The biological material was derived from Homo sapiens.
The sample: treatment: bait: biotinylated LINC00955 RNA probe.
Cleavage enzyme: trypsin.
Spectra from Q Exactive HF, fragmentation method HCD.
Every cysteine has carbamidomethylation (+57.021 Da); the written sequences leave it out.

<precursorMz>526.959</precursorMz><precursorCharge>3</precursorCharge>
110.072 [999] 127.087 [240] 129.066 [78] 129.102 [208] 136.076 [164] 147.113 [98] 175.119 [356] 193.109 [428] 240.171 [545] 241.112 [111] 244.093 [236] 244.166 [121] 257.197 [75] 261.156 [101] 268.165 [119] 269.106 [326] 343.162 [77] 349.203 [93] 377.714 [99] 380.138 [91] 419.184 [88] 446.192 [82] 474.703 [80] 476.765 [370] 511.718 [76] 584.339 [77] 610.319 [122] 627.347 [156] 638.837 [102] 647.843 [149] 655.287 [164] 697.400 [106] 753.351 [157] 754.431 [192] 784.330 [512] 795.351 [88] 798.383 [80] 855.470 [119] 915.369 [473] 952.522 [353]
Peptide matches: {"K[Carbamyl]IENVPTGPNNKPK": "85%", "other": "15%"}
Modifications: carbamylation on K1 | Elemental formula: C68H115N21O22 | Theoretical neutral mass: 1577.8526 Da | Protein: Peptidyl-prolyl cis-trans isomerase H (PPIH, O43447) | Protein's organism: Homo sapiens
Interpreted peaks: 129.102 [y(1)-H2O+], 147.113 [y(1)+], 244.166 [y(2)+], 257.197 [a(2)+], 268.165 [b(2)-NH3+], 343.162 [internal ENV], 349.203 [y(6)++], 377.714 [y(7)++], 476.765 [y(9)++], 610.319 [b(5)-NH3+], 627.347 [b(5)+], 638.837 [y(12)-H2O++], 647.843 [y(12)++], 697.400 [y(6)+], 855.470 [y(8)+], 952.522 [y(9)+]